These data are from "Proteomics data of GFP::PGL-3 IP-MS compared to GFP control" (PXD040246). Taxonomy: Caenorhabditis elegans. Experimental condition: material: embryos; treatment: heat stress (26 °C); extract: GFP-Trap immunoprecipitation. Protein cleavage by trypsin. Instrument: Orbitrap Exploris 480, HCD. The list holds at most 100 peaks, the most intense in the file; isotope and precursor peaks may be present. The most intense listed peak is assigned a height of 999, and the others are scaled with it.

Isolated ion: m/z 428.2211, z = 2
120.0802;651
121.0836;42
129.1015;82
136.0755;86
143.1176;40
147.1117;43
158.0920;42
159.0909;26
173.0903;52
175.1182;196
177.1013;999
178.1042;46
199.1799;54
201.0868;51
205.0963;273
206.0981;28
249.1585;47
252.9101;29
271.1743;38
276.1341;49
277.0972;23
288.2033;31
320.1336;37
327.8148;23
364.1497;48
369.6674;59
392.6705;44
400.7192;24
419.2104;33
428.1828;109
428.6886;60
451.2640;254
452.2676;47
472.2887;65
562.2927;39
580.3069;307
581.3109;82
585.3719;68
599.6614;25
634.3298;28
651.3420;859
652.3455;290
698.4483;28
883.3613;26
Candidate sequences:
* GFAEYIR (high, 99%)
Precursor error: -1.2 ppm | Matched intensity: 83% | Backbone bonds with an ion: 5 of 6 | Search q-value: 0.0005 | Protein match: Fructose-1,6-bisphosphatase isozyme 2 (fbp-1, G5EBJ7) | Protein positions: 227-233 | Precursor neutral mass: 854.428 Da | Order taken from the database: G1-F2
Annotation:
  177.1013 a2
  651.3420 y5
  120.0802 imm. F
  580.3069 y4
  652.3455 y5+i
  205.0963 b2
  451.2640 y3
  175.1182 y1
  136.0755 imm. Y
  581.3109 y4+i
  173.0903 int(AE-CO)
  201.0868 int(AE)
  276.1341 b3
  364.1497 int(AEY)
  452.2676 y3+i
  178.1042 a2+i
  121.0836 imm. F+i
  158.0920 y1-NH3
  562.2927 y4-H2O
  271.1743 y2-NH3
  419.2104 precursor-H2O²⁺
  288.2033 y2
  206.0981 b2+i